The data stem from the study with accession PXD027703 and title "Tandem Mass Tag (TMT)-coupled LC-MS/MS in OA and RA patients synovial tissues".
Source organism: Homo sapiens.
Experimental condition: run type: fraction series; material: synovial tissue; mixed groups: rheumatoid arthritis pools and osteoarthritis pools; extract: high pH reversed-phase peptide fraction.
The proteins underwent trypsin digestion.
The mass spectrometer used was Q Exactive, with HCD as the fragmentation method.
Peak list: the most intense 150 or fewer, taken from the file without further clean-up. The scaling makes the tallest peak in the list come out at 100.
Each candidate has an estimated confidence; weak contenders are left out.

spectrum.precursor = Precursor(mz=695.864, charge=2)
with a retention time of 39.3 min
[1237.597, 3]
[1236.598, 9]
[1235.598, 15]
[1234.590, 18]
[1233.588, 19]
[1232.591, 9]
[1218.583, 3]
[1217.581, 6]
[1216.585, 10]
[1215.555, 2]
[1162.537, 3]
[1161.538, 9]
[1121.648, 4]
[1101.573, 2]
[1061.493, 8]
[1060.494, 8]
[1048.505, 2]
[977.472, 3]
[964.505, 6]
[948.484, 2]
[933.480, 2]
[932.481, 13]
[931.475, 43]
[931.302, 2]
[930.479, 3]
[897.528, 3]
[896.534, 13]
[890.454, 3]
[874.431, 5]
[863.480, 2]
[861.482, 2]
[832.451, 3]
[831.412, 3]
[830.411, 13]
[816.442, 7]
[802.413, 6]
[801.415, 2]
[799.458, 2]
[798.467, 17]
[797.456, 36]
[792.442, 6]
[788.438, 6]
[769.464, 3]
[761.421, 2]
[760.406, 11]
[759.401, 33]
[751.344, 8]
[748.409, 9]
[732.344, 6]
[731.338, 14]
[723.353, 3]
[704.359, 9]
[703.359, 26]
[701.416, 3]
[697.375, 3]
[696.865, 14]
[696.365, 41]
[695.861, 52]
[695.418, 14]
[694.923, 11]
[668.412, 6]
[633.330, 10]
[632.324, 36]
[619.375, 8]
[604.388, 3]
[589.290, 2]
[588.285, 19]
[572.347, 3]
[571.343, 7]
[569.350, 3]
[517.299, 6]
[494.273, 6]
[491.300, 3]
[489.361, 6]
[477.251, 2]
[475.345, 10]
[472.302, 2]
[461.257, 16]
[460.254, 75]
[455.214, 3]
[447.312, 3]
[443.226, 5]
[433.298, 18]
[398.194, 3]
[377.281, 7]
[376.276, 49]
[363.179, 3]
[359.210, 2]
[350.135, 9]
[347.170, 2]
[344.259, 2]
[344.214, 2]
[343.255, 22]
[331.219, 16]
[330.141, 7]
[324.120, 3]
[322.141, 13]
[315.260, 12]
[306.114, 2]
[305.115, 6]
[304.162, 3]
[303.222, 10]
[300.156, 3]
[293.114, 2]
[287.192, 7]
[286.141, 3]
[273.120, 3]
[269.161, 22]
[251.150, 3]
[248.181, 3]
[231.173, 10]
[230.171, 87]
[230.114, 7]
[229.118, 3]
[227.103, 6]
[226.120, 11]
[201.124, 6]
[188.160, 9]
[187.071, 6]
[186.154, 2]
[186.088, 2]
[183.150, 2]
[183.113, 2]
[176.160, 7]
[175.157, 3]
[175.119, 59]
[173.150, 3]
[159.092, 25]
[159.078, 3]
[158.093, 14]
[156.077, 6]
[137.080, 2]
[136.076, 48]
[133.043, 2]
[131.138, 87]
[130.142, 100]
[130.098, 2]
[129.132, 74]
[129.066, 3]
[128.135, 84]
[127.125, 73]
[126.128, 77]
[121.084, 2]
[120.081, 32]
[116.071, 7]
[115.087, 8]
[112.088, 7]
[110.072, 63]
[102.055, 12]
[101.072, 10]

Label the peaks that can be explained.
175.119 = y1 +R, 347.170 = y3 +GD, 460.254 = y4 +L, 759.401 = y7 +ALD, 874.431 = y8 +D, 1060.494 = y9 +W, 331.219 = b1 +(+229.16)-T, 517.299 = b2 +W, 632.324 = b3 +D, 703.359 = b4 +A, 816.442 = b5 +L, 931.475 = b6 +D, 1101.573 = b8 +LG, 1216.585 = b9 +D, 158.093 = y1-NH3, 273.120 = y2-NH3, 330.141 = y3-NH3, 443.226 = y4-NH3, 303.222 = a1, 695.861 = precursor²⁺, 286.141 = internal DLG, 300.156 = internal DAL, 112.088 = R-NH3 immonium, 159.092 = W immonium, 230.171 = intact tag, 126.128 = reporter, 127.125 = reporter, 128.135 = reporter, 129.132 = reporter, 130.142 = reporter, 131.138 = reporter, 231.173 = intact tag iso1, 461.257 = y4 iso1, 633.330 = b3 iso1, 696.365 = precursor²⁺ iso1, 696.865 = precursor²⁺ iso2, 704.359 = b4 iso1, 760.406 = y7 iso1, 932.481 = b6 iso1, 933.480 = b6 iso2, 1061.493 = y9 iso1, 1217.581 = b9 iso1, 1218.583 = b9 iso2

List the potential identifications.
(+229.16)-TWDALDLGDR, 99%

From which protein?
Glycylpeptide N-tetradecanoyltransferase 1 (NMT1, P30419), residues 157 to 166.

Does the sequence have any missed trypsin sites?
No.

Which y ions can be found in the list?
y1, y3, y4, y7, y8 and y9.

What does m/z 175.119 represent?
What appears at m/z 175.119 is y1, namely the last residue (R), charge 1+.